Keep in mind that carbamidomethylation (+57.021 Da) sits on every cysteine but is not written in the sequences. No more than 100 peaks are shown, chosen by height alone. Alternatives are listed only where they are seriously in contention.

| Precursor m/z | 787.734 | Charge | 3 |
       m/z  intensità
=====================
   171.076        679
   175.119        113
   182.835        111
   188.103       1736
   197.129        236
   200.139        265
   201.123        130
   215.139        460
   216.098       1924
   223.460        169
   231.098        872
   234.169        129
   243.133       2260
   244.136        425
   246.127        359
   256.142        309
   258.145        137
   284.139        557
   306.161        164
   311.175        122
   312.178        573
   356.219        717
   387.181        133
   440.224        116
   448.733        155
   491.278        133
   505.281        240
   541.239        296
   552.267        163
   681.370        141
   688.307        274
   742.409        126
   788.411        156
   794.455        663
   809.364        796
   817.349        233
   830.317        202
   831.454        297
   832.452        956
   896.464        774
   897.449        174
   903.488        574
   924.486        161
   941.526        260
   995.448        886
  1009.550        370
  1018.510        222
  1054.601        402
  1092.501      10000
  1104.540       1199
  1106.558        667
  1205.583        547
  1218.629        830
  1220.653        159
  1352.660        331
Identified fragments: 1092.50 y8 | 216.10 b2 | 188.10 a2 | 995.45 y7 | 809.36 y6 | 896.46 b8 | 284.14 internal PW | 1205.58 y9 | 1009.55 b9 | 1352.66 y10 | 256.14 internal PW-CO | 541.24 internal PWQE | 688.31 internal PWQEF | 505.28 b9 2+ | 197.13 internal PV | 817.35 internal PWQEFE | 552.27 y4 | 448.73 b8 2+ | 681.37 internal PVKNQN | 258.15 y2-H2O | 440.22 b8-NH3 2+
Putative IDs:
#1 NTPVKNQNLFLPWQEFEEK (fairly confident, 90%)
Matched intensity: 58%
Cleavages seen: 8 of 18
Precursor neutral mass: 2360.180 Da
Order taken from the database: N1-T2, P3-N8, Q14-E15, F16-K19

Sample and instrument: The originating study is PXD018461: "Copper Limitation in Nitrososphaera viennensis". The sample was sourced from Nitrososphaera viennensis EN76. Proteins were proteolysed with trypsin. Mass spectrometer used: Q Exactive Plus. Charge deconvolution was applied to those fragments whose charge was readable.